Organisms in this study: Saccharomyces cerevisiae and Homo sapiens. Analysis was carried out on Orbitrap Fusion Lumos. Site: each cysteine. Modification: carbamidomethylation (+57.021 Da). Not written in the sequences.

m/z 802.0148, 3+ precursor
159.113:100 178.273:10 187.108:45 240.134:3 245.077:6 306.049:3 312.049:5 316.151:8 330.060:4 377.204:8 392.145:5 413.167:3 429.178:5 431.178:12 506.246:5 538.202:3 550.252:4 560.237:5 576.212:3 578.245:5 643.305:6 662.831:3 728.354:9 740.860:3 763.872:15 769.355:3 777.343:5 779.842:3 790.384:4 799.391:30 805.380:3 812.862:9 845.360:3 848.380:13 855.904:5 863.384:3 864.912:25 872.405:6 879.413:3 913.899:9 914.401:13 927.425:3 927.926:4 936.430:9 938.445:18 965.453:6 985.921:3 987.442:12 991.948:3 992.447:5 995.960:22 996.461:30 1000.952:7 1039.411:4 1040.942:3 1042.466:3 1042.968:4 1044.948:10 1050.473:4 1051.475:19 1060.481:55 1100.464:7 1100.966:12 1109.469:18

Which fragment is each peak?
377.20: y3 +KET
506.25: y4 +E
643.31: y5 +H
872.41: y7 +TQ
1039.41: y8 +S(+79.97)
777.34: y12++
812.86: y13++ +A
848.38: y14++ +A
913.90: y15++ +M
987.44: y16++ +F
1044.95: y17++ +D
1109.47: y18++ +E
187.11: b2 +SV
316.15: b3 +E
431.18: b4 +D
578.25: b5 +F
662.83: y11-H3PO4++
728.35: y12-H3PO4++
763.87: y13-H3PO4++
799.39: y14-H3PO4++
864.91: y15-H3PO4++
938.45: y16-H3PO4++
995.96: y17-H3PO4++
1060.48: y18-H3PO4++
1100.46: y18-H2O++
1100.97: y18-NH3++
413.17: b4-H2O
560.24: b5-H2O
159.11: a2
550.25: a5
769.36: p-H3PO4+++
245.08: ED internal
392.15: EDF internal
914.40: y15++ iso1
996.46: y17-H3PO4++ iso1

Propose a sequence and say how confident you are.
1) SVEDFMAAMQRVS(+79.97)TQHEKET (95%)
2) SVEDFMAAMQRVST(+79.97)QHEKET (5%)

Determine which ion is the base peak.
The ion at m/z 159.113 is a2, corresponding to the first 2 residues (SV), charge 1+, minus CO.

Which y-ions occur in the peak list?
y3, y4, y5, y7, y8, y12, y13, y14, y15, y16, y17 and y18.

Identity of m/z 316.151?
m/z 316.151 is labelled b3, which refers to the first 3 residues (SVE), charge 1+.

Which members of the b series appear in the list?
b2, b3, b4 and b5.